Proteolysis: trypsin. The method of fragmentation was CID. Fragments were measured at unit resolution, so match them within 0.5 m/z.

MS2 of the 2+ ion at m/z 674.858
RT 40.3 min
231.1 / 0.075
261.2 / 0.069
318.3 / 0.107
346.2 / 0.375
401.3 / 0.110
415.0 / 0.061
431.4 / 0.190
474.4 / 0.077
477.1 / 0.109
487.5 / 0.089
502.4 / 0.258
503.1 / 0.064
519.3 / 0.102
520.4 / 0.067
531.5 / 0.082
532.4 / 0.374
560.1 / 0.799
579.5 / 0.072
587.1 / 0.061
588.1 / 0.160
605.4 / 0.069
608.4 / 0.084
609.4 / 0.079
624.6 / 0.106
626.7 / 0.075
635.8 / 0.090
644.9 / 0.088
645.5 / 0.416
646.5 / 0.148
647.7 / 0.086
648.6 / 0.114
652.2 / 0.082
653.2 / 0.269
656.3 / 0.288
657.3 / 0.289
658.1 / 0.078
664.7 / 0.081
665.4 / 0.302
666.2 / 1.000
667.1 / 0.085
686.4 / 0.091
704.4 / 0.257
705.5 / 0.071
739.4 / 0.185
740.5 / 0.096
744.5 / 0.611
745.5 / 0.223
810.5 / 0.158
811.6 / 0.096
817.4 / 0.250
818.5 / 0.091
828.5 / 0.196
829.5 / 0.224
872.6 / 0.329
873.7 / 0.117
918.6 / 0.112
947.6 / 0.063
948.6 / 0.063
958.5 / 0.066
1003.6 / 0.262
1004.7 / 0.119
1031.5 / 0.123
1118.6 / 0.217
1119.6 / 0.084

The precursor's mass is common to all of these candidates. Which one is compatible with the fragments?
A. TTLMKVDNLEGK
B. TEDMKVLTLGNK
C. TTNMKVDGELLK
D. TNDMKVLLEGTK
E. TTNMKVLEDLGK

TEDMKVLTLGNK, labeled B. Looking at matched b and y ions, we get 2 for A, 20 for B, 2 for C, 2 for D and 1 for E.

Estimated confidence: 99%
Annotation:
mz,ion
261.2,y2
318.3,y3
431.4,y4
532.4,y5
645.5,y6
744.5,y7
872.6,y8
1003.6,y9
502.4,y9^2
1118.6,y10
560.1,y10^2
624.6,y11^2
231.1,b2
346.2,b3
477.1,b4
605.4,b5
704.4,b6
817.4,b7
918.6,b8
1031.5,b9
686.4,b6-18
666.2,parent-18^2
646.5,y6 13C
705.5,b6 13C
745.5,y7 13C
818.5,b7 13C
873.7,y8 13C
1004.7,y9 13C
1119.6,y10 13C